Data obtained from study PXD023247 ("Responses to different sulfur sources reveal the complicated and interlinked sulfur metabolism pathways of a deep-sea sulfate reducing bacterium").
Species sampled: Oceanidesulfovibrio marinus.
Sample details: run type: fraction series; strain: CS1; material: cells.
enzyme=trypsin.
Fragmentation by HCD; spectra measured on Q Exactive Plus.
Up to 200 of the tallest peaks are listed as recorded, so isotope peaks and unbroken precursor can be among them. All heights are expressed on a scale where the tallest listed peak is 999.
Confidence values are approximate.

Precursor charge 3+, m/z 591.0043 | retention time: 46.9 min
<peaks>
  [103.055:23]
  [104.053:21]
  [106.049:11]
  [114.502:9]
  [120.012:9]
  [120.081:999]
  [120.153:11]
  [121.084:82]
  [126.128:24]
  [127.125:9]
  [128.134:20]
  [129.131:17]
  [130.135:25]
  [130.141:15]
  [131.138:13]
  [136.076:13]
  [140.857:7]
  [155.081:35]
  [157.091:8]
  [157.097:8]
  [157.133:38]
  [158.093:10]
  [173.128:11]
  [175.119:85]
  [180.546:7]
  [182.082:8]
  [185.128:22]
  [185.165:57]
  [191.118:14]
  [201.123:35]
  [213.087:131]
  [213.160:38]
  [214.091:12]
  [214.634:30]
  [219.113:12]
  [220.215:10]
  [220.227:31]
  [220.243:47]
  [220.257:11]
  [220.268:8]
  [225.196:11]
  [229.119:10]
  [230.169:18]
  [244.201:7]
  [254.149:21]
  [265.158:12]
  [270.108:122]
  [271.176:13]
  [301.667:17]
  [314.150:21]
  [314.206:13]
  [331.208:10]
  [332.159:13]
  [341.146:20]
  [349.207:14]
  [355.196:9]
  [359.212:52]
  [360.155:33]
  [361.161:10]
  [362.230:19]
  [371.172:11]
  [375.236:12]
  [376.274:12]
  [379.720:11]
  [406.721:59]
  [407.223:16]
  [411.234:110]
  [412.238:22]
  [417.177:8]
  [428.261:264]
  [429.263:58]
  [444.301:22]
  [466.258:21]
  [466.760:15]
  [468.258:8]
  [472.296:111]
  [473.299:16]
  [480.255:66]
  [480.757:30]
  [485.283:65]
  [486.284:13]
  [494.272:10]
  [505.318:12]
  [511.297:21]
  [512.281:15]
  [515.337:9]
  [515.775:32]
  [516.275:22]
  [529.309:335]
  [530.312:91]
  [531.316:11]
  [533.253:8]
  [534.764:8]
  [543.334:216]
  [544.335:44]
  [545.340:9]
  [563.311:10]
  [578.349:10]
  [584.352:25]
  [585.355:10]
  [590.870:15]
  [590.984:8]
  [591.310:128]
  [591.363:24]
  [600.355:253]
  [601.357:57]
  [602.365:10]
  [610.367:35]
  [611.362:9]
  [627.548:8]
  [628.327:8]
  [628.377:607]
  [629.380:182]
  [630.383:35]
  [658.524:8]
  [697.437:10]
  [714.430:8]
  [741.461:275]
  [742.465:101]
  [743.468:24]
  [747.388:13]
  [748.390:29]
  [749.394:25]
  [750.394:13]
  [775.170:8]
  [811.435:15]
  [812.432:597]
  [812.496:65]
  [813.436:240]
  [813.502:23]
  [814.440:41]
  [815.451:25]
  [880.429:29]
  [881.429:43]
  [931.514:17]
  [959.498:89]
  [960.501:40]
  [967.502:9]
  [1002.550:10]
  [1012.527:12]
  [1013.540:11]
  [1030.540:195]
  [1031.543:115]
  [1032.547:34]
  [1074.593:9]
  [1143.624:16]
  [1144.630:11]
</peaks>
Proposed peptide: (+229.16)-EIAGPDFAIVTPGVR
Est. probability: 0.99
Next best: n/a
Theoretical neutral mass: 1769.9879 Da
Mass error: +1.8 ppm
Intensity explained: 84%
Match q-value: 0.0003
From protein: Orotidine 5'-phosphate decarboxylase (pyrF, A0ABX6NIA8)
Measured neutral mass: 1769.991 Da
Residues whose order the peaks leave open: G13-V14
Annotated peaks: 120.081 (immonium F); 628.377 (y6); 812.432 (b6); 529.309 (y5); 741.461 (y7); 428.261 (y4); 600.355 (b4); 813.436 (b6 M+1); 543.334 (b3); 1030.540 (b8); 629.380 (y6 M+1); 213.087 (int. PD); 270.108 (int. GPD); 1031.543 (b8 M+1); 472.296 (b2); 411.234 (y4-NH3); 742.465 (y7 M+1); 530.312 (y5 M+1); 959.498 (b7); 175.119 (y1); 121.084 (immonium F M+1); 812.496 (y8); 429.263 (y4 M+1); 601.357 (b4 M+1); 185.165 (int. IV-CO); 359.212 (b1); 544.335 (b3 M+1); 814.440 (b6 M+2); 960.501 (b7 M+1); 157.133 (int. IA-CO); 213.160 (int. IV); 610.367 (y6-H2O); 201.123 (int. VT); 630.383 (y6 M+2); 155.081 (int. GP); 1032.547 (b8 M+2); 360.155 (int. PDF); 214.634 (y4 2+); 130.135 (reporter ion); 743.468 (y7 M+2); 126.128 (reporter ion); 813.502 (y8 M+1); 185.128 (int. IA); 412.238 (y4-NH3 M+1); 444.301 (a2); 511.297 (y5-H2O); 254.149 (int. PGV); 341.146 (int. AGPD); 128.134 (reporter ion); 362.230 (y7-H2O 2+); 230.169 (tag ion); 129.131 (reporter ion); 931.514 (a7); 473.299 (b2 M+1); 1143.624 (b9); 130.141 (reporter ion); 512.281 (y5-NH3); 191.118 (int. FA-CO); 314.206 (int. IVT); 131.138 (reporter ion); 219.113 (int. FA); 265.158 (y5 2+); 1012.527 (b8-H2O); 214.091 (int. PD M+1); 173.128 (int. VT-CO); 1144.630 (b9 M+1); 531.316 (y5 M+2); 331.208 (y3); 361.161 (int. PDF M+1); 1002.550 (a8); 602.365 (b4 M+2); 158.093 (y1-NH3); 1074.593 (y10); 515.337 (a3); 355.196 (int. VTPG); 545.340 (b3 M+2); 127.125 (reporter ion); 417.177 (int. GPDF); 157.097 (int. GV)